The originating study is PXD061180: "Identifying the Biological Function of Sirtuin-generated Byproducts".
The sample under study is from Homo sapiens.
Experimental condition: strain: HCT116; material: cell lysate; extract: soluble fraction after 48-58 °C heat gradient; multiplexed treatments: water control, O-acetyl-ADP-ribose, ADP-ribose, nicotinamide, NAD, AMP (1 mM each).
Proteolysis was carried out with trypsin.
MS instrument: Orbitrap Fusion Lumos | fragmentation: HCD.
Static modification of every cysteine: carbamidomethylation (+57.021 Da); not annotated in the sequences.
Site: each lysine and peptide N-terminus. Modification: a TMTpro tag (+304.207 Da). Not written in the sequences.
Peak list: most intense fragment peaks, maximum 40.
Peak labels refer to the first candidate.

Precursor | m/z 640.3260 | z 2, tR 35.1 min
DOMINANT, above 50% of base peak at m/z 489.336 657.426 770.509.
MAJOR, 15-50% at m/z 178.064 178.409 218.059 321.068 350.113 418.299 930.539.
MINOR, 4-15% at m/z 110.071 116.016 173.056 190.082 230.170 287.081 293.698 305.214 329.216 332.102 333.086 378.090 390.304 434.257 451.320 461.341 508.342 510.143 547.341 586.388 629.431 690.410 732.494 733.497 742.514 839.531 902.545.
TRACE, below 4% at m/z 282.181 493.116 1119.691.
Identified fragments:
y2 +GN: 190.082
y3 +C: 350.113
y4 +C: 510.143
b1 +L: 418.299
b2 +A: 489.336
b3 +P: 586.388
b4 +A: 657.426
b5 +L: 770.509
b6 +C: 930.539
y2-NH3: 173.056
y3-H2O: 332.102
y3-NH3: 333.086
y4-NH3: 493.116
a1: 390.304
a2: 461.341
a4: 629.431
a5: 742.514
a6: 902.545
internal CG: 218.059
internal PAL: 282.181
internal CC: 321.068
internal CCG: 378.090
intact tag: 305.214
Matches:
- LAPALCCGN 0.90
- IAPALCCGN 0.10
The sequence fits with Ile and with Leu.
Modified residues: only the fixed ones | Formula: C47[13C]7H91N13[15N]2O16S2 | Intensity explained: 75% | Backbone bonds with an ion: 7 of 8 | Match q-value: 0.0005 | Precursor neutral mass: 1278.637 Da | Residues whose order the peaks leave open: G8-N9